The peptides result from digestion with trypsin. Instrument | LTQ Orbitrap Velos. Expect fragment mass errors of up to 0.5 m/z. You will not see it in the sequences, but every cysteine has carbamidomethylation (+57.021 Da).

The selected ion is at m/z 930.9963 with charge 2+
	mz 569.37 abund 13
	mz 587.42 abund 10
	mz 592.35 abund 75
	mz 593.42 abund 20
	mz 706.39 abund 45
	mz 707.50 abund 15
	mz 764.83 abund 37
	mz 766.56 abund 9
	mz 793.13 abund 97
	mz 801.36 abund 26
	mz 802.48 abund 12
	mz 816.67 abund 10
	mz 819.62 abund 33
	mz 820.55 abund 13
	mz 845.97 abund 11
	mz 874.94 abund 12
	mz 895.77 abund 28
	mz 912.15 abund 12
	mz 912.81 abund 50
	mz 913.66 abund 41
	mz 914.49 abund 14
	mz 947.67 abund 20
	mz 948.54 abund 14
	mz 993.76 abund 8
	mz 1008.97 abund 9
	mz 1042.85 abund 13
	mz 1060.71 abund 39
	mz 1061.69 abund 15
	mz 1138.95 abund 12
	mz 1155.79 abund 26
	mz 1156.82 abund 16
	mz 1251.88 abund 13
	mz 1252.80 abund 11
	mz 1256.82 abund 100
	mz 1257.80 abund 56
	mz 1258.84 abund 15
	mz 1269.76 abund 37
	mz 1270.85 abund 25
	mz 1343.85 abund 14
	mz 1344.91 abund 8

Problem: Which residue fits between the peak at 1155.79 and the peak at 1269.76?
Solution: The separation is 113.97, consistent with asparagine (N) at residue mass 114.04.

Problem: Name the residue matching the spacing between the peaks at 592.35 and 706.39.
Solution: A residue mass of 114.04, that of asparagine (N), matches the observed gap of 114.04.

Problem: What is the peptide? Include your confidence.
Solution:
  LYGPSSPVLQLNPSNFK, probability 99%

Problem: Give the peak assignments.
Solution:
m/z 587.42: b6-H2O
m/z 592.35: y5
m/z 593.42: y5 13C
m/z 706.39: y6
m/z 707.50: y6 13C
m/z 764.83: y14^2+
m/z 793.13: y15^2+
m/z 819.62: y7
m/z 820.55: y7 13C
m/z 947.67: y8
m/z 948.54: y8 13C
m/z 1060.71: y9
m/z 1061.69: y9 13C
m/z 1155.79: b11
m/z 1156.82: b11 13C
m/z 1251.88: b12-H2O
m/z 1256.82: y11
m/z 1257.80: y11 13C
m/z 1269.76: b12
m/z 1270.85: b12 13C
m/z 1343.85: y12
m/z 1344.91: y12 13C